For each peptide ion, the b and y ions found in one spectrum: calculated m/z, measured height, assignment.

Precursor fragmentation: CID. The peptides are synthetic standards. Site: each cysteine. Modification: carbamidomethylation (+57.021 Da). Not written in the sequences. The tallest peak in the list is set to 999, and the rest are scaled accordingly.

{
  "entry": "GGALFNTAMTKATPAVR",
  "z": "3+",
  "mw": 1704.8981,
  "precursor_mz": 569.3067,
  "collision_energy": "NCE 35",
  "ms2": [[173.116, 1, "y3++"], [175.119, 1, "y1+"], [186.087, 33, "b3+"], [221.642, 10, "y4++"], [272.166, 15, "y5++"], [274.187, 2, "y2+"], [299.171, 94, "b4+"], [345.224, 5, "y3+"], [371.732, 7, "y7++"], [422.256, 20, "y8++"], [442.277, 136, "y4+"], [446.240, 68, "b5+"], [487.776, 44, "y9++"], [523.295, 27, "y10++"], [543.325, 59, "y5+"], [546.779, 38, "b11++"], [560.283, 42, "b6+"], [573.819, 8, "y11++"], [582.298, 19, "b12++"], [614.362, 47, "y6+"], [630.840, 283, "y12++"], [632.821, 80, "b13++"], [661.330, 7, "b7+"], [681.348, 3, "b14++"], [704.374, 999, "y13++"], [716.866, 5, "b15++"], [732.367, 12, "b8+"], [742.457, 4, "y7+"], [760.916, 171, "y14++"], [766.401, 4, "b16++"], [796.435, 21, "y15++"], [843.505, 2, "y8+"], [863.408, 9, "b9+"], [964.456, 7, "b10+"], [974.545, 1, "y9+"], [1092.551, 1, "b11+"], [1146.630, 1, "y11+"], [1163.588, 2, "b12+"], [1264.635, 2, "b13+"]]
}

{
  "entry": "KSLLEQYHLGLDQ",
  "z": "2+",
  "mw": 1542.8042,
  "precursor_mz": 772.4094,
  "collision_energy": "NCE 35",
  "ms2": [[216.134, 1, "b2+"], [262.103, 60, "y2+"], [329.218, 15, "b3+"], [350.205, 3, "b6++"], [375.187, 17, "y3+"], [423.211, 3, "y7++"], [432.209, 46, "y4+"], [442.302, 37, "b4+"], [487.241, 12, "y8++"], [500.267, 63, "b8++"], [545.293, 97, "y5+"], [556.809, 76, "b9++"], [571.345, 65, "b5+"], [585.319, 176, "b10++"], [608.304, 28, "y10++"], [641.861, 211, "b11++"], [664.846, 41, "y11++"], [682.352, 151, "y6+"], [699.375, 999, "b12++"], [699.404, 999, "b6+"], [708.362, 129, "y12++"], [845.415, 117, "y7+"], [862.467, 78, "b7+"], [973.474, 80, "y8+"], [999.526, 249, "b8+"], [1102.516, 132, "y9+"], [1112.610, 234, "b9+"], [1169.631, 65, "b10+"], [1215.600, 67, "y10+"], [1282.715, 56, "b11+"], [1328.684, 51, "y11+"], [1397.742, 92, "b12+"], [1415.717, 89, "y12+"]]
}

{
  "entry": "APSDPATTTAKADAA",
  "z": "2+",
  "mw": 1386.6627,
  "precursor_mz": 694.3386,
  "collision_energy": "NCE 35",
  "ms2": [[256.129, 25, "b3+"], [276.119, 5, "y3+"], [324.172, 2, "y7++"], [347.156, 11, "y4+"], [371.156, 483, "b4+"], [425.219, 7, "y9++"], [460.738, 2, "y10++"], [468.209, 51, "b5+"], [475.251, 101, "y5+"], [509.264, 106, "y11++"], [521.264, 55, "b11++"], [539.246, 96, "b6+"], [546.288, 86, "y6+"], [556.783, 76, "b12++"], [566.778, 15, "y12++"], [610.294, 24, "y13++"], [614.296, 608, "b13++"], [640.294, 202, "b7+"], [647.336, 141, "y7+"], [649.815, 259, "b14++"], [658.820, 463, "y14++"], [741.341, 72, "b8+"], [748.384, 189, "y8+"], [842.389, 71, "b9+"], [849.431, 163, "y9+"], [913.426, 116, "b10+"], [920.468, 75, "y10+"], [1017.521, 999, "y11+"], [1041.521, 87, "b11+"], [1112.558, 39, "b12+"], [1132.548, 83, "y12+"], [1219.580, 121, "y13+"], [1227.585, 27, "b13+"], [1298.622, 1, "b14+"], [1316.633, 5, "y14+"]]
}

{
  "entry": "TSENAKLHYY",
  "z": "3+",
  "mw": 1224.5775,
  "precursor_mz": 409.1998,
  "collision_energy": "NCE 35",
  "ms2": [[182.081, 131, "y1+"], [189.087, 118, "b2+"], [298.147, 7, "y4++"], [316.156, 5, "b6++"], [318.130, 21, "b3+"], [345.145, 163, "y2+"], [362.195, 13, "y5++"], [397.713, 345, "y6++"], [432.173, 51, "b4+"], [441.227, 176, "b8++"], [454.735, 50, "y7++"], [482.203, 14, "y3+"], [503.210, 20, "b5+"], [519.256, 694, "y8++"], [522.759, 200, "b9++"], [562.772, 999, "y9++"], [595.287, 38, "y4+"], [631.305, 2, "b6+"], [723.382, 9, "y5+"], [744.389, 1, "b7+"], [794.420, 6, "y6+"], [881.448, 4, "b8+"], [908.462, 1, "y7+"]]
}

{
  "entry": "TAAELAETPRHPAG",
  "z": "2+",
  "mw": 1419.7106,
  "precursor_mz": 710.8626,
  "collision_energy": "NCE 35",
  "ms2": [[244.129, 188, "y3+"], [368.198, 13, "y7++"], [373.172, 92, "b4+"], [381.188, 35, "y4+"], [432.720, 4, "y8++"], [468.238, 132, "y9++"], [486.256, 119, "b5+"], [524.780, 83, "y10++"], [537.289, 65, "y5+"], [557.293, 101, "b6+"], [589.302, 226, "y11++"], [624.820, 339, "y12++"], [634.342, 999, "y6+"], [637.828, 83, "b12++"], [660.339, 64, "y13++"], [673.347, 483, "b13++"], [686.336, 148, "b7+"], [735.390, 630, "y7+"], [787.383, 143, "b8+"], [864.432, 580, "y8+"], [884.436, 8, "b9+"], [935.469, 618, "y9+"], [1040.537, 93, "b10+"], [1048.553, 186, "y10+"], [1177.596, 564, "y11+"], [1248.633, 12, "y12+"], [1319.670, 1, "y13+"]]
}